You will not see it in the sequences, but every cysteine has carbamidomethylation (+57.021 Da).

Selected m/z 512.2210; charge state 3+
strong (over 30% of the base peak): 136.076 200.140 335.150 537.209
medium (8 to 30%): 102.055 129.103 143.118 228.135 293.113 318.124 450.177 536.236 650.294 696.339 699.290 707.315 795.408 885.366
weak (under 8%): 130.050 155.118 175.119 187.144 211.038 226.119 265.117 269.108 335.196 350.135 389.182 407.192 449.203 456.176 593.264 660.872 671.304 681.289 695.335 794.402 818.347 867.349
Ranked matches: {"DKYEYEGISDCR": "99%"}
Mods: only the fixed ones; Matched intensity: 70%; Backbone bonds with an ion: 8 of 11; Species: Clostridioides difficile; Residues the ladder does not order: D1-Y3, Y5-E6
Identified fragments: [(175.119, "y1+"), (335.150, "y2+"), (450.177, "y3+"), (537.209, "y4+"), (269.108, "y4++"), (650.294, "y5+"), (707.315, "y6+"), (407.192, "b3+"), (536.236, "b4+"), (885.366, "b7+"), (318.124, "y2-NH3+"), (818.347, "y7-H2O+"), (226.119, "b2-H2O+"), (389.182, "b3-H2O+"), (681.289, "b5-H2O+"), (867.349, "b7-H2O+"), (265.117, "int. YE-CO"), (293.113, "int. YE"), (350.135, "int. YEG"), (456.176, "int. YEY"), (102.055, "immonium E"), (136.076, "immonium Y")]

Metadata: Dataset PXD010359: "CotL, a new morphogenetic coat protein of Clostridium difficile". Species sampled: Clostridioides difficile 630. Conditions of this sample: strain: 630; material: spores; extract: total spore proteins, urea 8 M. Proteolytic enzyme: trypsin. Setup: Q Exactive HF, HCD.